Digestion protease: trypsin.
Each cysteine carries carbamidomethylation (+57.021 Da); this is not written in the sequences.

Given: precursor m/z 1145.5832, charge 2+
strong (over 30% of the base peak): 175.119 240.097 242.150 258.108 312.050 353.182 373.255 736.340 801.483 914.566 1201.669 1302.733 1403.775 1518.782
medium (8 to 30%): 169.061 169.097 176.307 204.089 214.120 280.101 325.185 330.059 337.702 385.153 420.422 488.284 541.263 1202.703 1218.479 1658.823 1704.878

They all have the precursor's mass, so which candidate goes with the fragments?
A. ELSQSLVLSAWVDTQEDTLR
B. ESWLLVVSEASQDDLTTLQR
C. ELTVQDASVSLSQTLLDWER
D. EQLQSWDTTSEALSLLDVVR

Answer: D (EQLQSWDTTSEALSLLDVVR). How many b and y ions does each candidate match? 1 for A, 1 for B, 1 for C and 11 for D.

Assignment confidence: 99%
Identified fragments:
ion	m/z
y1	175.119
b2-H2O	240.097
int QL	242.150
b2	258.108
b3-H2O	353.182
y3	373.255
y4	488.284
y7	801.483
y8	914.566
y11	1201.669
y12	1302.733
y13	1403.775
y14	1518.782
y15	1704.878